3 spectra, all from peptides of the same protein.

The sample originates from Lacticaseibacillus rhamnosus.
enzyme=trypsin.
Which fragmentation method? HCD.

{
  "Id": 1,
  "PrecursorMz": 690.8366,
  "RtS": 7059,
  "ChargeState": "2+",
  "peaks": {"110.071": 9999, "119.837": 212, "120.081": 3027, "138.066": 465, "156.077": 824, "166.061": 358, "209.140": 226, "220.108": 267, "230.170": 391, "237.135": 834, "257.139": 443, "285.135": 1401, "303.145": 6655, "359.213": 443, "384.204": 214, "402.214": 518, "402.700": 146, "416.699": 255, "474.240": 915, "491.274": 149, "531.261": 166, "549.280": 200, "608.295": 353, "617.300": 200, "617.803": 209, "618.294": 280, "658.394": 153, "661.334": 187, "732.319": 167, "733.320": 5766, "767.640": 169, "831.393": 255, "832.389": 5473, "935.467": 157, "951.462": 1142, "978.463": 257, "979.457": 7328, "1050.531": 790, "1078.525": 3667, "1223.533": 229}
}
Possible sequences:
* (+229.16)-EDGSDVFVHF - confident, 99%
Peak identities: 110.071 immonium H; 120.081 immonium F; 209.140 VH-CO internal; 230.170 intact tag; 237.135 VH internal; 285.135 y2-H2O; 303.145 y2; 359.213 b1; 384.204 y3-H2O; 402.214 y3; 416.699 y7-H2O++; 474.240 b2; 531.261 b3; 549.280 y4; 608.295 b9++; 618.294 b4; 733.320 b5; 832.389 b6; 951.462 a7; 979.457 b7; 1050.531 a8; 1078.525 b8

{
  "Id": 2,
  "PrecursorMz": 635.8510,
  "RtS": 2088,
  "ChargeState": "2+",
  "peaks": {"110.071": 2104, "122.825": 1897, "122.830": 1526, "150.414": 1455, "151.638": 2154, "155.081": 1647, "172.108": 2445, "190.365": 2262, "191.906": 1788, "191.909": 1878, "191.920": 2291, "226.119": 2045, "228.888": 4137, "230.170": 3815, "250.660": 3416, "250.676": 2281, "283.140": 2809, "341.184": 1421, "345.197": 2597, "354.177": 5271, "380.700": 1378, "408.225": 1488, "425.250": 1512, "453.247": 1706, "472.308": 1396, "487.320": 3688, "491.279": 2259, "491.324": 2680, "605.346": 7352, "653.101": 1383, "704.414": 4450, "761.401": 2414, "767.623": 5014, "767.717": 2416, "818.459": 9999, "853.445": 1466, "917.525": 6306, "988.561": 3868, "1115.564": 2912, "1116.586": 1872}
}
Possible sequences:
* GPQAVNVNK(+229.16)D - confident, 99%
Peak identities: 155.081 b2; 230.170 intact tag; 283.140 b3; 354.177 b4; 425.250 a5; 453.247 b5; 605.346 y3; 704.414 y4; 818.459 y5; 917.525 y6; 988.561 y7

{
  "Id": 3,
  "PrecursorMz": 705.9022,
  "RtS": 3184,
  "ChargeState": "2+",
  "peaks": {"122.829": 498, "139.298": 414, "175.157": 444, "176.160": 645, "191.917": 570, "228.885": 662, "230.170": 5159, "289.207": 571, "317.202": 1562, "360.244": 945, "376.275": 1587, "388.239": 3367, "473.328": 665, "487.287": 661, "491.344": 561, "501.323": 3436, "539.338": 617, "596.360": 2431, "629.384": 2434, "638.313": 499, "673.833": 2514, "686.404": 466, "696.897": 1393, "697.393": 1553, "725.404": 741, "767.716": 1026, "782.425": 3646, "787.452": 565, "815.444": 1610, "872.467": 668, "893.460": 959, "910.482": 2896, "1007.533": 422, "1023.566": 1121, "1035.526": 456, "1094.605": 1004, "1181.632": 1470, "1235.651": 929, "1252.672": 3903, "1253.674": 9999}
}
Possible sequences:
* (+229.16)-SAIQGEGYK(+229.16) - confident, 99%
Peak identities: 230.170 intact tag; 289.207 a1; 317.202 b1; 360.244 a2; 376.275 y1; 388.239 b2; 473.328 a3; 501.323 b3; 539.338 y2; 596.360 y3; 629.384 b4; 686.404 b5; 696.897 precursor-H2O++; 697.393 precursor-NH3++; 725.404 y4; 782.425 y5; 787.452 a6; 815.444 b6; 872.467 b7; 893.460 y6-NH3; 910.482 y6; 1007.533 a8; 1023.566 y7; 1035.526 b8; 1094.605 y8

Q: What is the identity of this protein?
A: Cold-shock protein (BWR10_05255, A0A0D6U4B7).

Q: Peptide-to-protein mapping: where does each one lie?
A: EDGSDVFVHF (21-30), SAIQGEGYK (31-39), GPQAVNVNKD (57-66).

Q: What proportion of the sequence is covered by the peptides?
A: Coverage: 29 of 66 residues, 44%.